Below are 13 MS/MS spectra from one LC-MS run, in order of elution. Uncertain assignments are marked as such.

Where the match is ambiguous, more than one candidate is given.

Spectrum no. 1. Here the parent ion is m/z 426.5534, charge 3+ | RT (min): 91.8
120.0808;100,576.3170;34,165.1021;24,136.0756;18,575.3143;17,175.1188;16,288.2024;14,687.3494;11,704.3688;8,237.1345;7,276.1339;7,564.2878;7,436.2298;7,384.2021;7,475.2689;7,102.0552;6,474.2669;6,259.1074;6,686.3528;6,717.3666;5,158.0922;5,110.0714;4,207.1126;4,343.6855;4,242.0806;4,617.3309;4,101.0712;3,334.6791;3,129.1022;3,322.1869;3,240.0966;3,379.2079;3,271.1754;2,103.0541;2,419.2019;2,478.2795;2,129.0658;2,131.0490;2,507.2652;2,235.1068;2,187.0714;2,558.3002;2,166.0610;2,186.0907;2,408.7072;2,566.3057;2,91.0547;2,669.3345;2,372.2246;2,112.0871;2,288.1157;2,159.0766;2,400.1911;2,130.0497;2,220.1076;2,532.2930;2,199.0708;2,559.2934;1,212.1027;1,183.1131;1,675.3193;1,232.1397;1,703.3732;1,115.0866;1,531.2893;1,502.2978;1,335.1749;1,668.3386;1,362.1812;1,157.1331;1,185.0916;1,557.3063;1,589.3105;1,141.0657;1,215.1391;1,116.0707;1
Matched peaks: E immonium 102.0552 | H immonium 110.0714 | R-NH3 immonium 112.0871 | F immonium 120.0808 | y1-NH3 158.0922 | y1 175.1188 | b2 237.1345 | y2 322.1869 | b3 384.2021 | y3-NH3 419.2019 | y3 436.2298 | y4 507.2652 | y5 564.2878 | b5-H2O 566.3057 | y6-H2O 675.3193
Possible sequences:
#1 VHFLSEGANFR with an M+1 precursor (0.99)
Order not shown by the fragments: V1-H2, L4-E6

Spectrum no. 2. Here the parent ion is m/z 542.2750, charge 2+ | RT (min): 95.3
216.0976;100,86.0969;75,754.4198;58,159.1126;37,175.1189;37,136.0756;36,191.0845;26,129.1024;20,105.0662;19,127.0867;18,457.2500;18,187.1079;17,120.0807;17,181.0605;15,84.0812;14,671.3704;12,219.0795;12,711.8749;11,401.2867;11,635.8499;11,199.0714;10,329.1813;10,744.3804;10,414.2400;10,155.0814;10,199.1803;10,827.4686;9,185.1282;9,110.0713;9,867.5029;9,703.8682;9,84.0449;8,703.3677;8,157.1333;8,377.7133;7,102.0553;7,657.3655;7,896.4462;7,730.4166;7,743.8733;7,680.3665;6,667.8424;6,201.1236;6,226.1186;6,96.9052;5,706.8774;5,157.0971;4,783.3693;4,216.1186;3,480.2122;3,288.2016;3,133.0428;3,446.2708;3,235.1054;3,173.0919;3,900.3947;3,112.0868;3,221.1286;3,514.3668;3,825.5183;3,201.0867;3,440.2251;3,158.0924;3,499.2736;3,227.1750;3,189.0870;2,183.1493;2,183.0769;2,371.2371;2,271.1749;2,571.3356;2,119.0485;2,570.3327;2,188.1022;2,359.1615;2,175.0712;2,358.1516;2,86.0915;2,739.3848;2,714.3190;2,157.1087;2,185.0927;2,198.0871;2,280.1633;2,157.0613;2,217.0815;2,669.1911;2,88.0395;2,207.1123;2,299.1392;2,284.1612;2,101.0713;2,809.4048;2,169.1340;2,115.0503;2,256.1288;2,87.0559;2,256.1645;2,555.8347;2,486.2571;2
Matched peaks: E-H2O immonium 84.0449 | L/I immonium 86.0969 | E immonium 102.0553 | R-NH3 immonium 112.0868 | F immonium 120.0807 | y1-H2O 157.1087 | y1-NH3 158.0924 | a2 159.1126 | y1 175.1189 | b2 187.1079 | b3-H2O 256.1288 | y2-NH3 271.1749 | y2 288.2016 | y4 446.2708 | y6 680.3665 | y7 809.4048 | y8 896.4462
Possible sequences:
#1 SVSESFASLR with an M+1 precursor (0.50)

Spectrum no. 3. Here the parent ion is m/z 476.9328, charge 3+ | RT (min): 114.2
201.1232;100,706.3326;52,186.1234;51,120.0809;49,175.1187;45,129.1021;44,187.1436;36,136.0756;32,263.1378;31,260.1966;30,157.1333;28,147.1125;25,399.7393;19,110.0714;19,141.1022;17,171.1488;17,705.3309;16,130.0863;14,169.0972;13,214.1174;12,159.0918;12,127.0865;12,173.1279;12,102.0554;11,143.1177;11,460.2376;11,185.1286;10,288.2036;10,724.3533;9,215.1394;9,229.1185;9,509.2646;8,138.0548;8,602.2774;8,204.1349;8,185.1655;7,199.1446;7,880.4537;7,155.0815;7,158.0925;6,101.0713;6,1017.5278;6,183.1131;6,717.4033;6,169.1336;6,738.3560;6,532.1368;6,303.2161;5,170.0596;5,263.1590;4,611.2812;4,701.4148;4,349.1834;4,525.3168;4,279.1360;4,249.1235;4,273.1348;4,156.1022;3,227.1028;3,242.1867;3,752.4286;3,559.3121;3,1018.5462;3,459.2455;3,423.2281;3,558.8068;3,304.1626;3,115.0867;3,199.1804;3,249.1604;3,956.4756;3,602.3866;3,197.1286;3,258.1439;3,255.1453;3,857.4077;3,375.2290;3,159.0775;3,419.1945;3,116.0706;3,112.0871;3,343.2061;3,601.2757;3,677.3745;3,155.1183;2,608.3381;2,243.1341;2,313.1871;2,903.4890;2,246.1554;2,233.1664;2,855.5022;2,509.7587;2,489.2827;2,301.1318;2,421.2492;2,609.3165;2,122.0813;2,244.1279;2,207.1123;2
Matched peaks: y1-H2O 129.1021 | y1-NH3 130.0863 | y1 147.1125 | W immonium 159.0918 | a2 186.1234 | b2 214.1174 | y2-H2O 242.1867 | y2 260.1966 | b3 313.1871 | y3 375.2290 | y8++ 509.2646 | y9++ 558.8068 | y9++ 13C 559.3121 | y5 602.3866 | y10++ 608.3381 | y6 717.4033 | y7 903.4890 | y8 1017.5278
Possible sequences:
#1 NVVVNWDKVDIK (0.99)
Error: -0.5 ppm | Order not shown by the fragments: N1-V2, K8-V9

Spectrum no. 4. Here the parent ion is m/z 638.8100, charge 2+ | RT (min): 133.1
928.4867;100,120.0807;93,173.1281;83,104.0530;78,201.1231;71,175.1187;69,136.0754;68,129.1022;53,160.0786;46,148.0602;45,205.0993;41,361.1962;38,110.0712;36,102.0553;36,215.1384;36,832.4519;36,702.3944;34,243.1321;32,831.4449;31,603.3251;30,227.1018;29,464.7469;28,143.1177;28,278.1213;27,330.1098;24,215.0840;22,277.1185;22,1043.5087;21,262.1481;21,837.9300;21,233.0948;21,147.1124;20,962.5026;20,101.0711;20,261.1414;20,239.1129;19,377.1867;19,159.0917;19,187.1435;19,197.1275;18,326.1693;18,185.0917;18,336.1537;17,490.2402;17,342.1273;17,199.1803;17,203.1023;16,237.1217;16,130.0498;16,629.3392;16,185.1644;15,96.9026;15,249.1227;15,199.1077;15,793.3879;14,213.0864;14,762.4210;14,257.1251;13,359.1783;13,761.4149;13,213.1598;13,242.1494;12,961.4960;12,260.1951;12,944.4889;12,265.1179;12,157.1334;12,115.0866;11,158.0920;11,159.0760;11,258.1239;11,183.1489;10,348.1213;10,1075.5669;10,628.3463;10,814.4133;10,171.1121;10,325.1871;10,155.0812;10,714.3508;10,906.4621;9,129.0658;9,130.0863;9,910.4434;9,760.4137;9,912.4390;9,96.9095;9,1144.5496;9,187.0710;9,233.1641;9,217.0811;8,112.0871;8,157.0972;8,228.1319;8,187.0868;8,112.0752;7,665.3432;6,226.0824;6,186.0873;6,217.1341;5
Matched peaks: E immonium 102.0553 | M immonium 104.0530 | R-NH3 immonium 112.0871 | y1-NH3 158.0920 | W immonium 159.0917 | y1 175.1187 | a2 205.0993 | b2-H2O 215.0840 | b2 233.0948 | int PEV 326.1693 | b3-H2O 330.1098 | int DPE 342.1273 | b3 348.1213 | y2 361.1962 | y7++ 464.7469 | y3 490.2402 | y4 603.3251 | y5 702.3944 | y6-NH3 814.4133 | y7 928.4867 | y8 1043.5087 | y9 1144.5496
Possible sequences:
#1 MTDPEVLEWR with an M+1 precursor (0.99)
Order not shown by the fragments: P4-E5

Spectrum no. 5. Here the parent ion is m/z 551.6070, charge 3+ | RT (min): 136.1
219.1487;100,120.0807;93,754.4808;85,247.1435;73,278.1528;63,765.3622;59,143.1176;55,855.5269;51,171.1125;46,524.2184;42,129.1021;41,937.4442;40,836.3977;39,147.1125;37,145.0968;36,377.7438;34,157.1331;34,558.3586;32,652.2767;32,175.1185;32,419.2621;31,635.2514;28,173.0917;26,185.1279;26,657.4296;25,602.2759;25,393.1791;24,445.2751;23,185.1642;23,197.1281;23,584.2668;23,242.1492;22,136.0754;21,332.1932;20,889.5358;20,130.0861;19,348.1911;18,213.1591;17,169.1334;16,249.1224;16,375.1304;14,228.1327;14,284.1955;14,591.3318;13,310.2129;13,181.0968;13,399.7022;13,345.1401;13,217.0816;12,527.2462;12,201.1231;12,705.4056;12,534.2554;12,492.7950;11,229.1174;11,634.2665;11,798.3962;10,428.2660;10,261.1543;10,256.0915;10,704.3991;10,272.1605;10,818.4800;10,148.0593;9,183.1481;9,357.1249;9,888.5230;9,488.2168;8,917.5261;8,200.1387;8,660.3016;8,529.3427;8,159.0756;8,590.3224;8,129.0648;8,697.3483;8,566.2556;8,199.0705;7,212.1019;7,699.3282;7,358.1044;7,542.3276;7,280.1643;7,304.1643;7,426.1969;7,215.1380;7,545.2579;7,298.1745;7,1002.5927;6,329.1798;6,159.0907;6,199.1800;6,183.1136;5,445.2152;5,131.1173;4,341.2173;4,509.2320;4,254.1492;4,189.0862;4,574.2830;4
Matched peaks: y1-H2O 129.1021 | y1-NH3 130.0861 | a2 143.1176 | y1 147.1125 | b2 171.1125 | a3 200.1387 | b3 228.1327 | int TGI-H2O 254.1492 | int TGI 272.1605 | y2 278.1528 | b4 329.1798 | int AGTD 345.1401 | int QMD 375.1304 | y3 393.1791 | b5-H2O 426.1969 | int LQMD 488.2168 | y4 524.2184 | b6-H2O 527.2462 | b6 545.2579 | a7 574.2830 | b7-H2O 584.2668 | b7 602.2759 | y5-H2O 634.2665 | y5-NH3 635.2514 | y5 652.2767 | b8-H2O 697.3483 | y6 765.3622 | b9-H2O 798.3962 | y7 836.3977 | y8 937.4442
Possible sequences:
#1 VAGTDTGITALQMDMK with an M+1 precursor (0.99)
Order not shown by the fragments: V1-A2, D5-T6

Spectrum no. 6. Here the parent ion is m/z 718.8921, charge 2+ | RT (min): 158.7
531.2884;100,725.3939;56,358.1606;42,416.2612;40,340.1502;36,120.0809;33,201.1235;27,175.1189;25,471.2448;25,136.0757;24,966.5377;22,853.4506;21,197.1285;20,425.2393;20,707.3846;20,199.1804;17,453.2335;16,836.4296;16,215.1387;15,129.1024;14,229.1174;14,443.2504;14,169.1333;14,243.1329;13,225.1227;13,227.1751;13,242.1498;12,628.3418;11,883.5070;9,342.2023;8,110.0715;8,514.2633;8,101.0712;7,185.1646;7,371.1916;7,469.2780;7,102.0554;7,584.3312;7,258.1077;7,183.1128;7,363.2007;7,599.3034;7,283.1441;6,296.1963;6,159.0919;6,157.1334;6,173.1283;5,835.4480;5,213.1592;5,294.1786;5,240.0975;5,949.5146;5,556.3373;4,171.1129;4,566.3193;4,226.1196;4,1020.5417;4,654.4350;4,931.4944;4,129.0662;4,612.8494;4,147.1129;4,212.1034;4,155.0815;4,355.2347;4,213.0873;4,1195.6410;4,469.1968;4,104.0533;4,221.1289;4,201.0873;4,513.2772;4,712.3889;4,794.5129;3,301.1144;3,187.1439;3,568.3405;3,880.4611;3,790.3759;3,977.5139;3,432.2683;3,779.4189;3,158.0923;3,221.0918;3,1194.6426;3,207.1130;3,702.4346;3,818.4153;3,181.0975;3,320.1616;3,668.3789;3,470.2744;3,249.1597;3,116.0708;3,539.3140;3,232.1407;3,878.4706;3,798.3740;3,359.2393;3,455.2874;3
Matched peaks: Q immonium 101.0712 | a1 102.0554 | y1-NH3 158.0923 | int GL 171.1129 | y1 175.1189 | int IL-CO 199.1804 | int LD-CO 201.1235 | int PN[+0.9840] 213.0873 | a2 215.1387 | b2-H2O 225.1227 | int QP 226.1196 | int IL 227.1751 | int LD 229.1174 | int LQ 242.1498 | b2 243.1329 | b3-H2O 340.1502 | int LDI 342.2023 | int ILQ 355.2347 | b3 358.1606 | y3 359.2393 | y7++ 363.2007 | y4 416.2612 | a4 443.2504 | b4-H2O 453.2335 | int LDIL 455.2874 | b4 471.2448 | y5-NH3 514.2633 | y5 531.2884 | a5 556.3373 | b5-H2O 566.3193 | b5 584.3312 | y6 628.3418 | b6 712.3889 | y7 725.3939 | y8-NH3 836.4296 | y8 853.4506 | y9-NH3 949.5146 | y9 966.5377 | y11 1194.6426 | y11 13C 1195.6410
Possible sequences:
#1 ELDILQPPN[+0.9840]GLAR (0.99)
Error: +1.8 ppm | Order not shown by the fragments: E1-L2, L11-A12

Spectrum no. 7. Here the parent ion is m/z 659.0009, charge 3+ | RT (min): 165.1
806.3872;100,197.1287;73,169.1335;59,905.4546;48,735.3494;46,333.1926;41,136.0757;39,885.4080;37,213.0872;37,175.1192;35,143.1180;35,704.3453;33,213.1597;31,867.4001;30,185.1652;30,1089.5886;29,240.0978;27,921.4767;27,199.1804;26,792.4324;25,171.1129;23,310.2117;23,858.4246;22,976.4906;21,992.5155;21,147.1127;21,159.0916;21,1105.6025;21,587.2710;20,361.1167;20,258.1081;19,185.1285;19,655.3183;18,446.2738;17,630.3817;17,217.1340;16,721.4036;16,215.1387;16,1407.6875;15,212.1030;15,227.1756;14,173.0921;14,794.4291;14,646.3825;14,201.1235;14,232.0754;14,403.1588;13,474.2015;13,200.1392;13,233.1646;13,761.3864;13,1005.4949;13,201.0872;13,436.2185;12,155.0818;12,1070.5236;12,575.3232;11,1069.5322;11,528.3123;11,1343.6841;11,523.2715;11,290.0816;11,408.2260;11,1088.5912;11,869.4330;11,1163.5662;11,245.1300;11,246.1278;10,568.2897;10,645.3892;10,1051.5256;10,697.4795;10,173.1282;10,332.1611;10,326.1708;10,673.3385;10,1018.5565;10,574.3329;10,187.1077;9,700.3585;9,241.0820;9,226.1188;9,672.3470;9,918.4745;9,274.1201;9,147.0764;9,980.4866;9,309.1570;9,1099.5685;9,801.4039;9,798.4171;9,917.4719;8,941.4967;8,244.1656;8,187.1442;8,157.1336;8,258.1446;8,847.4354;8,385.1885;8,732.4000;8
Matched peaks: y1 147.1127 | W immonium 159.0916 | a2 173.0921 | b2 201.0872 | int PDL 326.1708 | y2 333.1926 | int AC[+57.0215]E 361.1167 | y3 446.2738 | int AC[+57.0215]EL 474.2015 | b5-H2O 568.2897 | y4 575.3232 | b6-H2O 655.3183 | y5 735.3494 | y6 806.3872 | b8-H2O 867.4001 | b8 885.4080 | y7 905.4546 | y8 976.4906 | b9-H2O 980.4866 | b10-H2O 1051.5256 | b10 1069.5322
Possible sequences:
#1 EAAKWSPDLAVAC[+57.0215]ELWK with an M+1 precursor (0.99)
Order not shown by the fragments: E1-A2, A3-D8

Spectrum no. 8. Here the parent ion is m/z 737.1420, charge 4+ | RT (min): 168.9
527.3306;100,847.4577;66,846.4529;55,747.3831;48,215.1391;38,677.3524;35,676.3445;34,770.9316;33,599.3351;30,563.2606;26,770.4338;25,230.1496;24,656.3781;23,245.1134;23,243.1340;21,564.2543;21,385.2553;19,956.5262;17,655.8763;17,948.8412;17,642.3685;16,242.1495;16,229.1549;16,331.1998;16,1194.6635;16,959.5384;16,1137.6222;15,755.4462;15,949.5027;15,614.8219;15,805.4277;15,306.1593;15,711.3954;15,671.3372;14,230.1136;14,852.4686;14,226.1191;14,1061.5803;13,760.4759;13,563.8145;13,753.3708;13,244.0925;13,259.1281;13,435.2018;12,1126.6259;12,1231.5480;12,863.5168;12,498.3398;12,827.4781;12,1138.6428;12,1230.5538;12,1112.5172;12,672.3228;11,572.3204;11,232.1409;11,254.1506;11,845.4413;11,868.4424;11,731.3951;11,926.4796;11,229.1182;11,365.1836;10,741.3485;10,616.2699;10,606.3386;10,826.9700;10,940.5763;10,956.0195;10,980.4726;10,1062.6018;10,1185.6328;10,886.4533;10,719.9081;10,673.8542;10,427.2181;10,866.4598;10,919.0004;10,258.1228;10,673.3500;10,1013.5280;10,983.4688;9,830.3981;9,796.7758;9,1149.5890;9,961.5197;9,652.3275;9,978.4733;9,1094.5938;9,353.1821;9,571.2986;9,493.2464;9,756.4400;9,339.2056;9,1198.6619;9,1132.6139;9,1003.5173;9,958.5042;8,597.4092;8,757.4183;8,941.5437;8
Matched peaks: b2 230.1496 | y2 232.1409 | int LAG 242.1495 | int GEG 244.0925 | b3 331.1998 | int PTLD 427.2181 | y5 527.3306 | y11++ 563.8145 | y12++ 599.3351 | y13++ 655.8763 | y13++ 13C 656.3781 | y14-NH3++ 711.3954 | y14++ 719.9081 | b14++ 753.3708 | y7 755.4462 | b7 757.4183 | y15++ 770.4338 | y15++ 13C 770.9316 | y16++ 826.9700 | y16++ 13C 827.4781 | b8-H2O 868.4424 | b8 886.4533 | y18-NH3++ 919.0004 | y19++ 956.0195 | y19++ 13C 956.5262 | y11 1126.6259
Possible sequences:
#1 TKTPTLDEFGSNLTQLAGEGKLDPVVGR with an M+2 precursor (0.98)
Order not shown by the fragments: T1-K2, P4-D7, G10-N12, G18-K21, L22-D23, P24-V26, G27-R28

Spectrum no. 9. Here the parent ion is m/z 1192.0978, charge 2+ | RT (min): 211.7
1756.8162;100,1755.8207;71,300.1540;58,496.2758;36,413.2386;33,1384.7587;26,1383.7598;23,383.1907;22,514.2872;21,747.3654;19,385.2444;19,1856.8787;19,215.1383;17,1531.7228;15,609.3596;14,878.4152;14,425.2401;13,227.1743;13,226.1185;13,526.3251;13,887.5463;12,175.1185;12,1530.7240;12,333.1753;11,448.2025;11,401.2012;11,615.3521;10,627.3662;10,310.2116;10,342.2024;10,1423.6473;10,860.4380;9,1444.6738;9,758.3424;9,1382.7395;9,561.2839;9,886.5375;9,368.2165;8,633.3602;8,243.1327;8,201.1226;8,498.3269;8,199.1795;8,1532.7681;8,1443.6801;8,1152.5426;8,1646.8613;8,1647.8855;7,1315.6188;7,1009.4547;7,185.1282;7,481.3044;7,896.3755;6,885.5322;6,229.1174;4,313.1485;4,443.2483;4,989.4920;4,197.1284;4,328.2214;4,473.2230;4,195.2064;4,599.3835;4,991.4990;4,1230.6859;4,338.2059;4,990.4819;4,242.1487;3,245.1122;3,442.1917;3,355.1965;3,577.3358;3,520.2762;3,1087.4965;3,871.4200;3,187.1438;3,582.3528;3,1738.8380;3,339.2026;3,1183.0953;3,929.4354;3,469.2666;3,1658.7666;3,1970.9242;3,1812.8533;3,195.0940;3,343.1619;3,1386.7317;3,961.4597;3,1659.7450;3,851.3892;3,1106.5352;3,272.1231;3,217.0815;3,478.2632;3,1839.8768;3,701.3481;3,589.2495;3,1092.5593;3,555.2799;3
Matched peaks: b2 185.1282 | b3 300.1540 | int LLT-H2O 310.2116 | int PQS 313.1485 | int LLT 328.2214 | y3 333.1753 | int DLL 342.2024 | a4 385.2444 | b4 413.2386 | int DLLT 443.2483 | y4 448.2025 | a5 498.3269 | b5 526.3251 | y5 561.2839 | b6-H2O 609.3596 | b6 627.3662 | y6 747.3654 | y7 860.4380 | y15++ 878.4152 | y8 989.4920 | y9 1152.5426 | parent-NH3++ 1183.0953 | y10 1315.6188 | y12 1443.6801 | y12 13C 1444.6738 | y13 1530.7240 | y13 13C 1531.7228 | y14 1658.7666 | y15 1755.8207 | y15 13C 1756.8162 | y16 1856.8787
Possible sequences:
#1 IADLLTPQSGAYYEIWLDGEK with an M+1 precursor (0.99)
Order not shown by the fragments: I1-A2, G10-A11, G19-K21

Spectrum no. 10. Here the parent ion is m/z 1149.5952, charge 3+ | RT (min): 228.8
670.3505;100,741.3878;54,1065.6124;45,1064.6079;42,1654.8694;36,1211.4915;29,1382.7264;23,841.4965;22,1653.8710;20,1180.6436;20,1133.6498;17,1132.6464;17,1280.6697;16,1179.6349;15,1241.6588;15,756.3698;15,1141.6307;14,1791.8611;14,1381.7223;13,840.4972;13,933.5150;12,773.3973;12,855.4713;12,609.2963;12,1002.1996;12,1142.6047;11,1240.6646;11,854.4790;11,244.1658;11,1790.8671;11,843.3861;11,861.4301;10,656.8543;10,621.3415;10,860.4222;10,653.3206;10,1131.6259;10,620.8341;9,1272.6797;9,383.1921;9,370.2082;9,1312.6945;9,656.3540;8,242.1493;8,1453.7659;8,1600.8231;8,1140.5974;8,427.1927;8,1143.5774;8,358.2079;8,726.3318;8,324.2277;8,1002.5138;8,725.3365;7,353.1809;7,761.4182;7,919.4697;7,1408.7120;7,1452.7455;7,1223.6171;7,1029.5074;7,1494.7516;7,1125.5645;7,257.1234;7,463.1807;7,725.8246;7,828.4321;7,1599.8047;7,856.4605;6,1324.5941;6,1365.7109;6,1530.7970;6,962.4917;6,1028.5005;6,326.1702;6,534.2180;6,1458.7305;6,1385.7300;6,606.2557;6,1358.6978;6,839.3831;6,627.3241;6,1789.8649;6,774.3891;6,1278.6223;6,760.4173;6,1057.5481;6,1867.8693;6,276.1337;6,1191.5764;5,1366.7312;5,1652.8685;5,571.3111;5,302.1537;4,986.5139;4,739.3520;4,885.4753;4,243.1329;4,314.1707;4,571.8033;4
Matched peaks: b2 242.1493 | y2 244.1658 | int AFG 276.1337 | int PLL 324.2277 | int DPL 326.1702 | b3-NH3 353.1809 | y3 358.2079 | b3 370.2082 | int PTNN 427.1927 | int FGEE 463.1807 | b5-NH3 609.2963 | y6-NH3 653.3206 | y6 670.3505 | y7 741.3878 | b6-NH3 756.3698 | b6 773.3973 | y8 854.4790 | b7 860.4222 | b7 13C 861.4301 | y10 1064.6079 | y10 13C 1065.6124 | b10-NH3 1140.5974 | parent-NH3+++ 1143.5774 | y11 1179.6349 | y11 13C 1180.6436
Possible sequences:
#1 QLQQQFSLALVAAFGEEFASTDPLLAPTNNPK with an M+1 precursor (0.75)
#2 QLQQQ[+0.9840]FSLALVAAFGEEFASTDPLLAPTNNPK (0.05)
#3 QLQQ[+0.9840]QFSLALVAAFGEEFASTDPLLAPTNNPK (0.05)

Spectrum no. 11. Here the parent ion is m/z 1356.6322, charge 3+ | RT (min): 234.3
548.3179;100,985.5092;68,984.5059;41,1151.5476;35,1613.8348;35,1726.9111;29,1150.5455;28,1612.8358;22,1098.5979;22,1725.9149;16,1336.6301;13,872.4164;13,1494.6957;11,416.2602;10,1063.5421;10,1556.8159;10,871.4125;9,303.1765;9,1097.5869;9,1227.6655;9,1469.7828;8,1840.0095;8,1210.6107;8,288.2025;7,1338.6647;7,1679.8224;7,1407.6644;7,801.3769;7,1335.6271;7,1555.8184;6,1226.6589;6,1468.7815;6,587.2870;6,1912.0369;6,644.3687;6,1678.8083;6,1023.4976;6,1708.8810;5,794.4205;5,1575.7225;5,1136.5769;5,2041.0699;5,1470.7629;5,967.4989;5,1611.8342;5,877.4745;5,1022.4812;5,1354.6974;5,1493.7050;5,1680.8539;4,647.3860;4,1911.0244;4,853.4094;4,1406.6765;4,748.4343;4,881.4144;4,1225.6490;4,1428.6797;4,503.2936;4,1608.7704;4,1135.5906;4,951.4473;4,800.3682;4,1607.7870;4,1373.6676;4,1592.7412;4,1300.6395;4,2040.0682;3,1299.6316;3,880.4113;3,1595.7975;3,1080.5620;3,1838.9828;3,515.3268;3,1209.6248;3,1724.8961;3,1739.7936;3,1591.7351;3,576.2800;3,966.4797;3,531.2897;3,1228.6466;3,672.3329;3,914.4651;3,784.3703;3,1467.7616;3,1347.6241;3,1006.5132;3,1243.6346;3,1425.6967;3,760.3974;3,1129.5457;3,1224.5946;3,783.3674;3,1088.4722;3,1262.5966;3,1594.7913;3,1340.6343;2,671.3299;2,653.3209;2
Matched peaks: y2 288.2025 | y4-NH3 531.2897 | y4 548.3179 | y5 647.3860 | y6 748.4343 | y7 877.4745 | y8 1006.5132 | y9 1063.5421 | y10 1210.6107 | y11 1373.6676 | y13 1575.7225
Possible sequences:
#1 YFSIM[+15.9949]SEGGQGALIDALVDSQEYSDYFGEETVPYLR with an M+2 precursor (0.85)
Order not shown by the fragments: Y1-Y23, S24-D25, P33-Y34, L35-R36

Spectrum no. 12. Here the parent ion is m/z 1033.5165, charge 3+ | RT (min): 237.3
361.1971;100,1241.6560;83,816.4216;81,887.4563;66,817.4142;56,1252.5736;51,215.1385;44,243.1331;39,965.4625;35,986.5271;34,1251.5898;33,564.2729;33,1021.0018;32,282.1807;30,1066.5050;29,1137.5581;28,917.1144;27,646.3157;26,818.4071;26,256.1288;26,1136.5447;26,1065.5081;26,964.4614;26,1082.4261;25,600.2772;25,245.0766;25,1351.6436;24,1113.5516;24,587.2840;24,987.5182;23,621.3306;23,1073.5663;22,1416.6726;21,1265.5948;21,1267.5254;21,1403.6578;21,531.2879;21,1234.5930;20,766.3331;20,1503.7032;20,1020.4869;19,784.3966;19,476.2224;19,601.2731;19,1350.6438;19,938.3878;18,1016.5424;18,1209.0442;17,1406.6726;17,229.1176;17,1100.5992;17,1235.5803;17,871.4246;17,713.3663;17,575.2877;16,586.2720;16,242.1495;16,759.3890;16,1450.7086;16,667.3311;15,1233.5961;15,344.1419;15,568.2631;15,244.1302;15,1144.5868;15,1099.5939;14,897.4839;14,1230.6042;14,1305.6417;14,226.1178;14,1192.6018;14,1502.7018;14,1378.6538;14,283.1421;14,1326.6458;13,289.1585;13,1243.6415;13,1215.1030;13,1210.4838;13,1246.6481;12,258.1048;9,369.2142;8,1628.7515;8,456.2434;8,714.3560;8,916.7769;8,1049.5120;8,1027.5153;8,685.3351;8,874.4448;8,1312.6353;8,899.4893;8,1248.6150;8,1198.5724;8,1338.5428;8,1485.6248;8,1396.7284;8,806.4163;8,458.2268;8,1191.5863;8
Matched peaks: a2 215.1385 | b2 243.1331 | int VDE 344.1419 | y2 361.1971 | y3 476.2224 | b5-H2O 568.2631 | y4 575.2877 | b5 586.2720 | b6-H2O 667.3311 | b6 685.3351 | b7 871.4246 | y7 964.4614 | y7 13C 965.4625 | y17++ 1049.5120 | y8 1065.5081 | y8 13C 1066.5050 | y18++ 1113.5516 | y9 1136.5447 | y9 13C 1137.5581 | y10 1251.5898 | y11 1350.6438 | y11 13C 1351.6436 | y13 1628.7515
Possible sequences:
#1 ELVDEVWQIIDKN[+0.9840]YVDATFNQVDWR with an M+2 precursor (0.80)
#2 ELVDEVWQIIDKNYVDATFNQVDWR with an M+3 precursor (0.10)

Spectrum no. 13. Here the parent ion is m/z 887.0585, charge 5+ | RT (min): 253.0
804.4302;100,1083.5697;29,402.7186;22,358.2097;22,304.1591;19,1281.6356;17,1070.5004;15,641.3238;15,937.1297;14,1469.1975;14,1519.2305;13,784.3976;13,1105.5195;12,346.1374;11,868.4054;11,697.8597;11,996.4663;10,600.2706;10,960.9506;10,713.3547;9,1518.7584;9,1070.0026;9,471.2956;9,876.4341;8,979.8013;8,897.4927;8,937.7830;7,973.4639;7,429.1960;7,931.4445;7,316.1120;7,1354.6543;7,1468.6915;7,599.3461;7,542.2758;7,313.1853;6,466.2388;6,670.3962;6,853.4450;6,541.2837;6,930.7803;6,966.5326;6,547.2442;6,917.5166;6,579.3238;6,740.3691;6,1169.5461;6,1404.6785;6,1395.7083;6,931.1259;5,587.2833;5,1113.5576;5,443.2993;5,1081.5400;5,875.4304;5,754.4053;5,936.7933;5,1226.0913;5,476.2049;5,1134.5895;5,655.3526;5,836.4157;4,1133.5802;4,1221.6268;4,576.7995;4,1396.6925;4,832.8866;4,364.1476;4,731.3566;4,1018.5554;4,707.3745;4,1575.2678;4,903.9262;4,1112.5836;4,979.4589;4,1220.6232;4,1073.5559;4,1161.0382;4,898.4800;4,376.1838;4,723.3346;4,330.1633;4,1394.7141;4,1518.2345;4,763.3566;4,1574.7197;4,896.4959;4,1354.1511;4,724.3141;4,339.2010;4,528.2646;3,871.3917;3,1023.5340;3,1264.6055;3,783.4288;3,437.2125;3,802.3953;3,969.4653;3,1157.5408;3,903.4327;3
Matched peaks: int TEV 330.1633 | int LPQ 339.2010 | int FDT-H2O 346.1374 | int FDT 364.1476 | int LFD 376.1838 | y6++ 402.7186 | y3 466.2388 | int HQFK 541.2837 | y4 579.3238 | y5 707.3745 | b6 724.3141 | y6 804.4302 | y14-NH3++ 853.4450 | b7 871.3917 | y7 917.5166 | b24+++ 979.4589 | b24+++ 13C 979.8013 | y8 1018.5554 | y9 1133.5802 | y9 13C 1134.5895 | y34+++ 1404.6785 | b24++ 1468.6915 | b24++ 13C 1469.1975 | b25++ 1518.2345
Possible sequences:
#1 TDELHQFKPTVLDEVEYTLHYFTEVLFDTLPQLYQR with an M+3 precursor (0.90)
Order not shown by the fragments: T1-D2, E3-Q6, K8-E24, L26-F27, Y34-R36

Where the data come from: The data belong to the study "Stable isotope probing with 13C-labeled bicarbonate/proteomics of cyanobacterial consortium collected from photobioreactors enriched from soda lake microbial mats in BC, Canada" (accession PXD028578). Stable isotope probing with 13C-bicarbonate combined with metaproteomics was used to follow carbon transfer from the cyanobacterium Candidatus Phormidium alkaliphilum to heterotrophic members of an alkaliphilic soda-lake consortium. Cultures from a stirred photobioreactor received 2% 13C bicarbonate under a 16:8 h light:dark cycle. Samples were taken initially and at the end of each day and night over two days. The proteins had been digested by trypsin. Fragmentation by HCD; spectra measured on Q Exactive.